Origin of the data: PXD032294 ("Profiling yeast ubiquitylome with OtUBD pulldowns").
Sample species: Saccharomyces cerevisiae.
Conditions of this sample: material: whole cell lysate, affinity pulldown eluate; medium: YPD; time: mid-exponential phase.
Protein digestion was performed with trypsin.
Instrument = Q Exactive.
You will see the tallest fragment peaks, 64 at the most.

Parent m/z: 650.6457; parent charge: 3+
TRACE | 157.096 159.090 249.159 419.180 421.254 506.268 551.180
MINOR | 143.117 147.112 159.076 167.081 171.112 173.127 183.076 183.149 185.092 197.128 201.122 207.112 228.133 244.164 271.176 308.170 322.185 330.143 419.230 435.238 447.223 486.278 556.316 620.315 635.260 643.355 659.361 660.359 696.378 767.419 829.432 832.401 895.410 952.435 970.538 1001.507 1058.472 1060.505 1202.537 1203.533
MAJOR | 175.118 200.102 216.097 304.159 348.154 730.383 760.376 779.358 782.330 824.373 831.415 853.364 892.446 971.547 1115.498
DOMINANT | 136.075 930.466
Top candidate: GLHLNEDIYAGM(ox)NAM(ox)LR, 99%
Modifications: oxidation on M12 and oxidation on M15 | Intensity explained: 36% | Bonds covered: 11 of 16 | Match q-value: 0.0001 | Species: Saccharomyces cerevisiae | Order not shown by the fragments: G1-L2, N5-D7, G11-M12, M15-L16
Fragment assignments: 136.075 = imm. Y | 143.117 = a2 | 171.112 = b2 | 175.118 = y1 | 271.176 = y2-NH3 | 308.170 = b3 | 421.254 = b4 | 435.238 = y3 | 506.268 = y4 | 556.316 = y5-CH4SO | 620.315 = y5 | 760.376 = y7-CH4SO | 779.358 = b7 | 824.373 = y7 | 831.415 = y8-CH4SO | 892.446 = b8 | 895.410 = y8 | 1058.472 = y9